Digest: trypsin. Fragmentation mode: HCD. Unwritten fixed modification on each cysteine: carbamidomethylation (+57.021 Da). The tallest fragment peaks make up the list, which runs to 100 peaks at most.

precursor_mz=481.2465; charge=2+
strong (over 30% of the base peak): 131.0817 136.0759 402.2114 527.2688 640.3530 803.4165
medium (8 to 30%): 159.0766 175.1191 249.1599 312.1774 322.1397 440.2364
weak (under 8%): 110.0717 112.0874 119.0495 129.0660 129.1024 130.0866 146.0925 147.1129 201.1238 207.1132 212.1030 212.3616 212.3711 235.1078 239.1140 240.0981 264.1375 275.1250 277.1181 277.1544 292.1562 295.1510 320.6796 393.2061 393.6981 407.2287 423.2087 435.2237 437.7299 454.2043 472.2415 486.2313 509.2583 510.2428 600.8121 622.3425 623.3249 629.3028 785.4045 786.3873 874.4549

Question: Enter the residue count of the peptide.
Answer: Residues: 8.

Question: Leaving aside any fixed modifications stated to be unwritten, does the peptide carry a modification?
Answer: No modification to report.

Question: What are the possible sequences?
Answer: SAYLSQHR
Est. probability: 99%

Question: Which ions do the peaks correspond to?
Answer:
* 110.07 = immonium H
* 112.09 = immonium R-NH3
* 131.08 = a2
* 136.08 = immonium Y
* 159.08 = b2
* 175.12 = y1
* 201.12 = internal LS
* 207.11 = internal AY-CO
* 235.11 = internal AY
* 249.16 = internal YL-CO
* 264.14 = y4++
* 277.15 = internal YL
* 295.15 = y2-NH3
* 312.18 = y2
* 320.68 = y5++
* 322.14 = b3
* 393.21 = y6-H2O++
* 393.70 = y6-NH3++
* 402.21 = y6++
* 407.23 = a4
* 423.21 = y3-NH3
* 435.22 = b4
* 437.73 = y7++
* 440.24 = y3
* 472.24 = prec-H2O++
* 509.26 = y4-H2O
* 510.24 = y4-NH3
* 527.27 = y4
* 622.34 = y5-H2O
* 623.32 = y5-NH3
* 640.35 = y5
* 785.40 = y6-H2O
* 786.39 = y6-NH3
* 803.42 = y6
* 874.45 = y7

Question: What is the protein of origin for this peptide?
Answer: Zinc finger protein 572 (ZNF572, Q7Z3I7), residues 480 to 487.

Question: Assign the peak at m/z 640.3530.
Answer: What appears at m/z 640.3530 is y5, namely the last 5 residues (LSQHR), charge 1+.